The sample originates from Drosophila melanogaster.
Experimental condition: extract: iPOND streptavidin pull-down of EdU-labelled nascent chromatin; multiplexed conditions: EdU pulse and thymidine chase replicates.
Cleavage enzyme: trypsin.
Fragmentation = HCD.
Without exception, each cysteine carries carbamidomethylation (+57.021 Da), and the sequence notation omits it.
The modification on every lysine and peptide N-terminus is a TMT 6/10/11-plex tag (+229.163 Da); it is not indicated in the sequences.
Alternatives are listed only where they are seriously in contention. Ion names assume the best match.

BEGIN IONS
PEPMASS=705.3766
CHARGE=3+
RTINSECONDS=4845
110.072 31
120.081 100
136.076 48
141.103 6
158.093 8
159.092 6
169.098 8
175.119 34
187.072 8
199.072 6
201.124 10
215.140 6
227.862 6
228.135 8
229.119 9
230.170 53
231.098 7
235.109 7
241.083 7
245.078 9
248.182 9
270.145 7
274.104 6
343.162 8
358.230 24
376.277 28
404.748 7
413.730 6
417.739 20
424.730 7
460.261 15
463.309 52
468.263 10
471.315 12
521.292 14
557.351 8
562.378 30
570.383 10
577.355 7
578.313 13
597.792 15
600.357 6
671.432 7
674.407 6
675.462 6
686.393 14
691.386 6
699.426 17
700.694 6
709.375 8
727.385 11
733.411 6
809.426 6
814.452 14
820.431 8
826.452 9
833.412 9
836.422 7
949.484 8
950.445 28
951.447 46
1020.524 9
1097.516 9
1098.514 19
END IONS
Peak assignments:
- 376.277: y1
- 463.309: y2
- 562.378: y3
- 675.462: y4
- 358.230: b1
- 521.292: b2
- 578.313: b3
- 950.445: b6
- 1097.516: b7
- 343.162: int(LND)
- 120.081: imm. F
- 136.076: imm. Y
- 230.170: intact tag
Possible identities:
* QYGQEDFLNDLVSK | 99%
Modifications: only the fixed ones; Chemical formula: C89[13C]8H150N20[15N]2O30; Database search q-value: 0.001; Protein's organism: Drosophila melanogaster; Measured neutral mass: 2113.108 Da